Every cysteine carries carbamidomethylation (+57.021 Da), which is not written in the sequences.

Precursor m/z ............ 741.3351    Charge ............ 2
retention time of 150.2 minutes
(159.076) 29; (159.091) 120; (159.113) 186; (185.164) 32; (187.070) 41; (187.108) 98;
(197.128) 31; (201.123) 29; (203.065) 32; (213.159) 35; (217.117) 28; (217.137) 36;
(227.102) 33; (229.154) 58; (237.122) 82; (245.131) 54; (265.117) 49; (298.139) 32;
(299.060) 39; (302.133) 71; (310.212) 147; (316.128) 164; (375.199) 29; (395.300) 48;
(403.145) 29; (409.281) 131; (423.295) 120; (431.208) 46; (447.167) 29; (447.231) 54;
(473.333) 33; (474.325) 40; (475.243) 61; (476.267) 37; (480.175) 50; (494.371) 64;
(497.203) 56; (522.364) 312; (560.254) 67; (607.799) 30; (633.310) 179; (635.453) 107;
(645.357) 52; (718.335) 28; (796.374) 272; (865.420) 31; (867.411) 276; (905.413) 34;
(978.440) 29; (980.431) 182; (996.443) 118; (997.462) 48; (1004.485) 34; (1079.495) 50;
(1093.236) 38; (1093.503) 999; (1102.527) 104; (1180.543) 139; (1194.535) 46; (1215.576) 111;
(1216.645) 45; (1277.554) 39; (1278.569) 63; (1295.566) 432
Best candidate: SVDSPEAYWNTGR (almost certain)
Intensity explained: 49% | Specificity: one end was not made by the enzyme
Fragment matches: 447.231 (y4) | 633.310 (y5 +W) | 796.374 (y6 +Y) | 867.411 (y7 +A) | 1093.503 (y9 +PE) | 1180.543 (y10 +S) | 1295.566 (y11 +D) | 187.108 (b2 +SV) | 302.133 (b3 +D) | 978.440 (y8-H2O) | 1277.554 (y11-H2O) | 159.113 (a2) | 159.076 (internal TG) | 203.065 (internal DS) | 227.102 (internal PE) | 298.139 (internal PEA) | 159.091 (Imm-W)

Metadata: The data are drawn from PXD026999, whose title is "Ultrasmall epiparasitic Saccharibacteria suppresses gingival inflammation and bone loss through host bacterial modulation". Source organism: Schaalia odontolytica. The study asks how association with the ultrasmall epibiont Saccharibacteria (TM7) changes its host bacterium Schaalia odontolytica XH001 and its ability to induce periodontal inflammation. Cell wall proteomes of XH001 cultures with and without the TM7 epibiont (5 biological replicates each) were compared by nanoLC-MS/MS. Sample details: material: cell wall; medium: brain heart infusion (BHI) broth; time: 24 h growth; extract: mutanolysin-released cell wall proteins. Proteolysis: trypsin. Acquisition was done on Orbitrap Fusion.